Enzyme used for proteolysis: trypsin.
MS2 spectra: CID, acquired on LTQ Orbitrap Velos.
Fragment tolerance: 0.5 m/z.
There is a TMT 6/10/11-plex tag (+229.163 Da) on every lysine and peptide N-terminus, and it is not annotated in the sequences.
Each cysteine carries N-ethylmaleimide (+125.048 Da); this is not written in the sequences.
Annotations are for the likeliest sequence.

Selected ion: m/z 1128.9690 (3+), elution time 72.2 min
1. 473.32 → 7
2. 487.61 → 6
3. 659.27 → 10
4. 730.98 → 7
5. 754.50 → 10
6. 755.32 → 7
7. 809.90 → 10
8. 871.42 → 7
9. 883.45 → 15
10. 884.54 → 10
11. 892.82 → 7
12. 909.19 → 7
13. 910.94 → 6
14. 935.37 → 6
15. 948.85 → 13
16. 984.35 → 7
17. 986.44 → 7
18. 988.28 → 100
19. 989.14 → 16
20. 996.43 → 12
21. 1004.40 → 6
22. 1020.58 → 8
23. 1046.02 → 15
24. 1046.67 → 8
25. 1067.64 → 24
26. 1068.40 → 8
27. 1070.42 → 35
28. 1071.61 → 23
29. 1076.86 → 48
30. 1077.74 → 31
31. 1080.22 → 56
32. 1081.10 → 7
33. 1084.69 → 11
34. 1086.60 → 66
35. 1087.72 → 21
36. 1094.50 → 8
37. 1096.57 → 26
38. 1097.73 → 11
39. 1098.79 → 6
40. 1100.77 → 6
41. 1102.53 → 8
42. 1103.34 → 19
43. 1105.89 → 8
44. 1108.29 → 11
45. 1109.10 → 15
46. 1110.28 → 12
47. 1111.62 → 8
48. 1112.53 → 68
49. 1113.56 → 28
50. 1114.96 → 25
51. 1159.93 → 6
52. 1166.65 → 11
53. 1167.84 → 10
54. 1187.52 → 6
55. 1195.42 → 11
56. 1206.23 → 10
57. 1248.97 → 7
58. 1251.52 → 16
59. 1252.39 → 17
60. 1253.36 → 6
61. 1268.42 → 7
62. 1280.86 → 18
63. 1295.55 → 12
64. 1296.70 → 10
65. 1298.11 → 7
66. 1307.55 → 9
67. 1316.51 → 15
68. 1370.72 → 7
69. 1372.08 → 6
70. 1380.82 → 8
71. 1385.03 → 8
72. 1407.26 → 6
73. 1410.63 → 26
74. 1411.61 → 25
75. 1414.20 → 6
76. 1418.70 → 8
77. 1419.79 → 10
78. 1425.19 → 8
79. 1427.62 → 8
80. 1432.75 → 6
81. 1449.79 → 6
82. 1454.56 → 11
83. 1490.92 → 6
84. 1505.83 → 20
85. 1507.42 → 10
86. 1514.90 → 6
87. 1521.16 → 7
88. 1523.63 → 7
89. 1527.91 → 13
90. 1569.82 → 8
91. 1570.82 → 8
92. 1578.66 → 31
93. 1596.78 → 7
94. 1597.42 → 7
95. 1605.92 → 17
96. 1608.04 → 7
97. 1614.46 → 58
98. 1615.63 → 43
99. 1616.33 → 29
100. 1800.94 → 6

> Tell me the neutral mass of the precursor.
The expression (m/z − 1.00728) × 3 evaluates to 3383.885 Da.

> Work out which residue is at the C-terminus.
Residue: lysine (K).

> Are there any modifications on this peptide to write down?
Negative.

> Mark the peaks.
mz,ion
1418.70,y8
809.90,y10 2+
988.28,y11 2+
659.27,y11 3+
1046.02,y12 2+
1159.93,y14 2+
1195.42,y15 2+
1251.52,y16 2+
1316.51,y17 2+
1380.82,y18 2+
1454.56,y19 2+
1527.91,y20 2+
754.50,b4
883.45,b5
996.43,b6
1067.64,b7
1166.65,b8
1295.55,b9
1410.63,b10
948.85,b12 2+
1076.86,b15 2+
1206.23,b17 2+
1385.03,b18 2+
1086.60,y5-NH3
755.32,b4 isotope
1087.72,y5-NH3 isotope
1167.84,b8 isotope
1296.70,b9 isotope
1411.61,b10 isotope

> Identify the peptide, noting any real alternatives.
TFFEELAVEDKQAGEEEKLQK
Match probability: 99%

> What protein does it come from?
ATP-binding cassette sub-family F member 1 (Abcf1, Q6P542), residues 40 to 60.

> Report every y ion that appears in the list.
y8, y10, y11, y12, y14, y15, y16, y17, y18, y19 and y20.

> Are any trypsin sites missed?
Missed after K11 and K18; count 2.